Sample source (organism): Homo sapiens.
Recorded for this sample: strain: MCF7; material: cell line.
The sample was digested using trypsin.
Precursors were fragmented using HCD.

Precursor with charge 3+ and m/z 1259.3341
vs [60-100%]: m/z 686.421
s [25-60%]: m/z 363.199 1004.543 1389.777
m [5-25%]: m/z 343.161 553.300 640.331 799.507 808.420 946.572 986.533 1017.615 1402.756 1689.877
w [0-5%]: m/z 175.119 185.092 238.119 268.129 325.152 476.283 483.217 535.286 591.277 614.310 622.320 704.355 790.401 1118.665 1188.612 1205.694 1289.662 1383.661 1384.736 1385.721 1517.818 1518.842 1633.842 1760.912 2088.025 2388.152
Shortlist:
  PSGTPISPAPVPSTLPSASSALAGDQPSSTAFIPLISTR: 99%
Formula: C167H271N43O56 | Monoisotopic mass: 3774.9680 Da | Error: +3.3 ppm | Share of listed intensity explained: 89% | Backbone bonds with an ion: 21 of 38 | Precursor neutral mass: 3774.980 Da
Peak labels: y1 = 175.119, b2 = 185.092, b4-H2O = 325.152, b4 = 343.161, y3 = 363.199, y4 = 476.283, b6-H2O = 535.286, b6 = 553.300, int PSSTAF = 591.277, b7-H2O = 622.320, b7 = 640.331, y6 = 686.421, b9-H2O = 790.401, y7 = 799.507, b9 = 808.420, y8 = 946.572, b11-H2O = 986.533, b11 = 1004.543, y9 = 1017.615, y10 = 1118.665, y11 = 1205.694, b14 = 1289.662, b15-H2O = 1384.736, y13 = 1389.777, b15 = 1402.756, y14 = 1517.818, y16 = 1689.877, y17 = 1760.912